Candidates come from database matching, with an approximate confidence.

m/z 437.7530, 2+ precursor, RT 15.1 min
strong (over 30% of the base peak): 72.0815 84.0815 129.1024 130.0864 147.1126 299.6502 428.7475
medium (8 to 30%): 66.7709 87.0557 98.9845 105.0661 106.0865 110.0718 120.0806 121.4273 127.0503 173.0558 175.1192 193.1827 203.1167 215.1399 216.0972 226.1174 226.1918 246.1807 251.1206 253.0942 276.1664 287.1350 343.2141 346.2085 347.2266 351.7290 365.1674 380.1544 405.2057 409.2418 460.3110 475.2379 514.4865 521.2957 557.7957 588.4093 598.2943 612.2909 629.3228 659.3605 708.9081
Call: GDNKLTVK
P(correct): 99%
Mods: none; Formula: C37H67N11O13; Mass error: -0.6 ppm; Matched intensity: 52%; Bond coverage: 7 of 7; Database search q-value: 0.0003; Observed mass: 873.491 Da; Order not fixed by the main ion series: none
Ions assigned:
129.1024	y1-H2O
147.1126	y1
130.0864	y1-NH3
84.0815	imm(K-NH3)
72.0815	imm(V)
428.7475	precursor-H2O²⁺
460.3110	y4
351.7290	y6²⁺
246.1807	y2
409.2418	y7²⁺
629.3228	b6
173.0558	b2
87.0557	imm(N)
347.2266	y3
588.4093	y5
343.2141	y6-NH3²⁺
612.2909	b6-NH3

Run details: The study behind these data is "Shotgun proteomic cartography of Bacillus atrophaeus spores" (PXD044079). Taxon: Bacillus atrophaeus ATCC 9372. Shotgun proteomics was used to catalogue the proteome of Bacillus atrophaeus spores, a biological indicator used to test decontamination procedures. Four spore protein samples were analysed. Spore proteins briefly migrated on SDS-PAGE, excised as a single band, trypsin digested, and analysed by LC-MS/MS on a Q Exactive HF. Sample conditions: strain: ATCC 9372; material: spores; extract: SDS-PAGE single band, trypsin digest. Protease used: trypsin. Mass spectrometer used: Q Exactive HF.